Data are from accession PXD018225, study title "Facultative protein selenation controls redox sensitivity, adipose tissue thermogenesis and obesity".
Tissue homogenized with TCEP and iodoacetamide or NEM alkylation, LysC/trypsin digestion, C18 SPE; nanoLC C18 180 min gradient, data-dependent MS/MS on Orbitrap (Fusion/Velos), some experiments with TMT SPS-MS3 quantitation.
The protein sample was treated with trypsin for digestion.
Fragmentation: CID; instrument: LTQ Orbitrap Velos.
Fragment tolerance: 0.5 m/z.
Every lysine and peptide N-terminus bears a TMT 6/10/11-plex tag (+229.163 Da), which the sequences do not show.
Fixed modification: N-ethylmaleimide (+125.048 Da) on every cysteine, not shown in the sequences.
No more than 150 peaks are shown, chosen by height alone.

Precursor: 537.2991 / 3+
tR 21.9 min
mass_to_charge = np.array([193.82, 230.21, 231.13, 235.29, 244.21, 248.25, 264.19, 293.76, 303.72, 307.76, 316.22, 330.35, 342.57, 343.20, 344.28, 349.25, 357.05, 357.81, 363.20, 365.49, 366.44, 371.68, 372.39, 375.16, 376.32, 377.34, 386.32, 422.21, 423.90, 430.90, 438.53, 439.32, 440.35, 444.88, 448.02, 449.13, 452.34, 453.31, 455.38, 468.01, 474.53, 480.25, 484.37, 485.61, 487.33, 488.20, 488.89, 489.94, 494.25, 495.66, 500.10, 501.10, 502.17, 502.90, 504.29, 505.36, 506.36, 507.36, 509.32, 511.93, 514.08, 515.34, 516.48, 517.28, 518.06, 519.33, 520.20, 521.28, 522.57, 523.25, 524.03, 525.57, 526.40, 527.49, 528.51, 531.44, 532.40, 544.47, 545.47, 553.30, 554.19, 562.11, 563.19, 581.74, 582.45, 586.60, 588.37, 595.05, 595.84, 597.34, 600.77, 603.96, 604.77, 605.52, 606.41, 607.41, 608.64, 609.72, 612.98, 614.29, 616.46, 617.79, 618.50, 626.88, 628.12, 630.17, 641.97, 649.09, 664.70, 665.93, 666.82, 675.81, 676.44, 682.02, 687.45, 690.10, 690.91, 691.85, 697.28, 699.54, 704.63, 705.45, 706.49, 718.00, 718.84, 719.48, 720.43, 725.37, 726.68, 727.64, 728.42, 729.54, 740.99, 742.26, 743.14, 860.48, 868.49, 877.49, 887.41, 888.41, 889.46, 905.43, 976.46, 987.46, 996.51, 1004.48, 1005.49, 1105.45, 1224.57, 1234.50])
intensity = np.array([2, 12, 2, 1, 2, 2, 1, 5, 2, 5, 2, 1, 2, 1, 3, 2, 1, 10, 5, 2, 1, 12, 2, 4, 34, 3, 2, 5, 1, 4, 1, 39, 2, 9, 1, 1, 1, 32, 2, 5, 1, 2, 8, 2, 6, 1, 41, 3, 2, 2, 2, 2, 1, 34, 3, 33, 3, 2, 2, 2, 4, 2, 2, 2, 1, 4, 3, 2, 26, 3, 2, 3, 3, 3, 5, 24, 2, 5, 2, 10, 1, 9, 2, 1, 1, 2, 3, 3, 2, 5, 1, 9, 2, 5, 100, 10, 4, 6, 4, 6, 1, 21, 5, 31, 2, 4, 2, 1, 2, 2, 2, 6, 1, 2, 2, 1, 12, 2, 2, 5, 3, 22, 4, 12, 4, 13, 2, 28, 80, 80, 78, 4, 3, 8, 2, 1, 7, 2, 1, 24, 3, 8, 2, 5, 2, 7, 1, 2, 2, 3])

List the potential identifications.
#1 RCQYVTEK | confident, 99%

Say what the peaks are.
606.41: y3 | 376.32: y1 | 502.90: b5 2+ | 505.36: y2 | 453.31: b4 2+ | 725.37: b3-NH3 | 531.44: precursor-H2O 3+ | 888.41: b4-NH3 | 705.45: y4 | 617.79: b7 2+ | 371.68: b3 2+ | 553.30: b6 2+ | 607.41: y3 iso1 | 603.96: y7-H2O 2+ | 905.43: b4 | 742.26: b3 | 868.49: y5 | 1004.48: b5 | 614.29: b2 | 487.33: y2-H2O | 597.34: b2-NH3 | 706.49: y4 iso1 | 612.98: y7 2+ | 588.37: y3-H2O | 506.36: y2 iso1 | 1234.50: b7 | 889.46: b4-NH3 iso1 | 377.34: y1 iso1 | 996.51: y6 | 743.14: b3 iso1 | 488.20: y2-H2O iso1 | 1005.49: b5 iso1

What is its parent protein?
Fructose-bisphosphate aldolase C (Aldoc, P05063), residues 201 to 208; number of other genes with the same peptide: 1.